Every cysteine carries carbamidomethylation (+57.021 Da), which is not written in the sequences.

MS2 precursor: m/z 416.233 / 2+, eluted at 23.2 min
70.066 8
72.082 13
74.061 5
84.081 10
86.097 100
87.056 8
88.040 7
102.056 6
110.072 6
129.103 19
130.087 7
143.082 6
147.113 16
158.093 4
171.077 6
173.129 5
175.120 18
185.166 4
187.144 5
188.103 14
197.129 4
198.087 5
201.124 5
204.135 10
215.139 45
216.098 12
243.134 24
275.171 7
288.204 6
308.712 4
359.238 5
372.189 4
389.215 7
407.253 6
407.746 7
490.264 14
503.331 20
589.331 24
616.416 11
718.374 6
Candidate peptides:
* LEVTNGAK (confidence 99%)
Elemental formula: C35H62N10O13
Monoisotopic mass: 830.4498 Da
Share of listed intensity explained: 71%
Bonds covered: 6 of 7
Protein: Uncharacterized protein (Esi_0417_0002, D7G0Q4)
Taxon: Ectocarpus siliculosus
Measured neutral mass: 830.451 Da
Stretches of unproven order: G6-A7
Identified fragments: 72.082 = immonium V | 74.061 = immonium T | 84.081 = immonium K-NH3 | 86.097 = immonium L/I | 87.056 = immonium N | 102.056 = immonium E | 129.103 = y1-H2O | 130.087 = y1-NH3 | 147.113 = y1 | 188.103 = internal TN-CO | 198.087 = internal TN-H2O | 201.124 = y2-NH3 | 215.139 = a2 | 216.098 = internal TN | 243.134 = b2 | 275.171 = y3 | 372.189 = y4-NH3 | 389.215 = y4 | 490.264 = y5 | 589.331 = y6 | 718.374 = y7

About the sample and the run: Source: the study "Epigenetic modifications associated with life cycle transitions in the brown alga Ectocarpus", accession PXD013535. Sample from Ectocarpus siliculosus. The sample: strain: Ec32; material: histones from isolated nuclei; extract: acid-extracted histones, SDS-PAGE gel band, protease digest. Digest: trypsin. The fragmentation method was HCD, and the measurements were made on Q Exactive HF-X.